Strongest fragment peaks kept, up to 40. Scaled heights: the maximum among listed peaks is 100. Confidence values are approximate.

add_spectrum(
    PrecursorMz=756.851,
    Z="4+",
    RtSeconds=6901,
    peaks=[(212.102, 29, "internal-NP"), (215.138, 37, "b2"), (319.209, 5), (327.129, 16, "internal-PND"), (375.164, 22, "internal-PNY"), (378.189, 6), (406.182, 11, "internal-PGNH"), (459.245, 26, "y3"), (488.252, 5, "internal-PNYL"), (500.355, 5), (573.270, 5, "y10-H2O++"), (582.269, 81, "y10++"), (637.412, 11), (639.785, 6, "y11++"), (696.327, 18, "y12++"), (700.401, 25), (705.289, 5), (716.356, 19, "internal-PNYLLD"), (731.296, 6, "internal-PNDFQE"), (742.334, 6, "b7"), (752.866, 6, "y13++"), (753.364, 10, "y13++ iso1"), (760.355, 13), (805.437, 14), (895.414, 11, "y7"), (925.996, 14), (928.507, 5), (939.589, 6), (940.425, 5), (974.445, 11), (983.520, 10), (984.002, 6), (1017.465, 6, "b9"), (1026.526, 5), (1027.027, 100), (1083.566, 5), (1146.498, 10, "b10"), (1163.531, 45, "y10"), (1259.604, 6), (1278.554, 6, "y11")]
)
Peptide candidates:
  TLSNPNDFQEPNYLLDPGNHPSDHFR, 0.90
Modifications: none
Formula: C133H190N38O44
Calculated mass: 3023.3798 Da
Share of listed intensity explained: 60%
Bond coverage: 10 of 25
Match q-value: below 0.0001
Protein match: Dihydrosphingosine 1-phosphate phosphatase LCB3 (LCB3, P47013)
Protein positions: 16-41
Observed mass: 3023.375 Da
Stretches of unproven order: T1-L2, S3-D7, F8-Q9, P11-Y13, P17-N19, H20-D23, H24-R26

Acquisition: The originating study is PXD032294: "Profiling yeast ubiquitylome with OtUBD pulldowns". Sample species: Saccharomyces cerevisiae. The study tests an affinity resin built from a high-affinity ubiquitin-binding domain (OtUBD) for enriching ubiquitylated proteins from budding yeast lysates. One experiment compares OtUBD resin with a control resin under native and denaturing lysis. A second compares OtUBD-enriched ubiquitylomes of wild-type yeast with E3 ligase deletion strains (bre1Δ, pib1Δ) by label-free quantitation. Sample details: material: whole cell lysate, affinity pulldown eluate; medium: YPD; time: mid-exponential phase. The proteins underwent trypsin digestion. Instrument | Q Exactive.